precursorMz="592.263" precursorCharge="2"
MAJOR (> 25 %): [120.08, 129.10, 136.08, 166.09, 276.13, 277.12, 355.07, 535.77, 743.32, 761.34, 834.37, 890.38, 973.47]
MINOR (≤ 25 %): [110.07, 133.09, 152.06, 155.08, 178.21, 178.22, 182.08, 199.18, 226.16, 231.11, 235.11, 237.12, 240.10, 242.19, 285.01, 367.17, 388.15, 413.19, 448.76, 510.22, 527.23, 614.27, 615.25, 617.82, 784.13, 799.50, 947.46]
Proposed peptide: FQHNSFEQF
Confidence: secure, 99%
Could also be: none in contention
Mods: none | Chemical formula: C55H70N14O16 | Calculated monoisotopic mass: 1182.5094 Da | Explained intensity: 43% | Backbone bonds with an ion: 7 of 8 | Species: Homo sapiens | Observed mass: 1182.511 Da | Stretches of unproven order: F1-Q2
Matched peaks:
- 166.09: y1
- 276.13: b2
- 413.19: b3
- 527.23: b4
- 614.27: b5
- 761.34: b6
- 890.38: b7
- 277.12: y2-NH3
- 743.32: b6-H2O
- 235.11: internal-SF
- 110.07: Imm-H
- 120.08: Imm-F

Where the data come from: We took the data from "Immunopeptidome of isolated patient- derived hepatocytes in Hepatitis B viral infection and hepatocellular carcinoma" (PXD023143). The sample under study is from Homo sapiens. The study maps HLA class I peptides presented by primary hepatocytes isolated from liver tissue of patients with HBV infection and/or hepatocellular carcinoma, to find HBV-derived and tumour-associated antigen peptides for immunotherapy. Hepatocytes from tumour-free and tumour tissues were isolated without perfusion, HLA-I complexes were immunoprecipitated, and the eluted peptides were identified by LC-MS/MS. Protease digestion: not performed. For these measurements the instrument was Orbitrap Fusion Lumos and fragmentation was done by HCD.